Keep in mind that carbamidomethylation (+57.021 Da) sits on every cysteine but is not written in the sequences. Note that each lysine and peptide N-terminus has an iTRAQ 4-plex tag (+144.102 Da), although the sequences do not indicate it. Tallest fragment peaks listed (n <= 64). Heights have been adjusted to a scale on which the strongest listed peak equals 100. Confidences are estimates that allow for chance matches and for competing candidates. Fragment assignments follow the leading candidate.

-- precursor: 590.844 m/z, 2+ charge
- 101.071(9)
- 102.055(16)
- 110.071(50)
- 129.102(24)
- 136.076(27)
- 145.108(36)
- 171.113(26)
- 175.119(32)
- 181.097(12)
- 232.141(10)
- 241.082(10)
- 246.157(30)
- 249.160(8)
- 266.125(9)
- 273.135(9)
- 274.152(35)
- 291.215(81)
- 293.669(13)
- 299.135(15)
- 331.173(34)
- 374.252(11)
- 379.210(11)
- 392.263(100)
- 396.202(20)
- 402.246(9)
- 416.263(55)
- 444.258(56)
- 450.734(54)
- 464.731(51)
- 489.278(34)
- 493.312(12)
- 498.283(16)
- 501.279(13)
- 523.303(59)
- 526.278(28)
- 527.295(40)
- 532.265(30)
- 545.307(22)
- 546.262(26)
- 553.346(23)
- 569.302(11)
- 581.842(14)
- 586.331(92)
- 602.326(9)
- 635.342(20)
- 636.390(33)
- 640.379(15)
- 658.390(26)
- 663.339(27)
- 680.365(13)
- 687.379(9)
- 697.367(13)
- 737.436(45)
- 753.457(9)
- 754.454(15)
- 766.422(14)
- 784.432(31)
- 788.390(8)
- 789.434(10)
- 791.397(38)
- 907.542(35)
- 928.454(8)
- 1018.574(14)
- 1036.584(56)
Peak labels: 392.26 y2; 291.22 y1; 523.30 y3; 444.26 b3; 416.26 a3; 737.44 y5; 527.30 b4-H2O; 145.11 intact tag; 907.54 y7; 274.15 b1; 331.17 b2; 636.39 y4; 246.16 a1; 171.11 internal GL; 658.39 b5; 545.31 b4; 102.06 E immonium; 640.38 b5-H2O; 581.84 prec-H2O^2; 374.25 y2-H2O; 789.43 b6
Shortlist:
1. EGLTLMTK (very high)
Modifications: only the fixed ones; Formula: C46[13C]6H93N11[15N]2O15S; Calculated mass: 1179.6777 Da; Bond coverage: 7 of 7; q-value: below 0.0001; Observed mass: 1179.673 Da

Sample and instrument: Origin (species): Mus musculus. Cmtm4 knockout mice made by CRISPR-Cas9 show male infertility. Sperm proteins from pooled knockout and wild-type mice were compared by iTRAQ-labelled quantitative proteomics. Experimental condition: material: sperm; itraq mix: Cmtm4 knockout and wild type. Protease for the digest: trypsin. Source instrument: Q Exactive.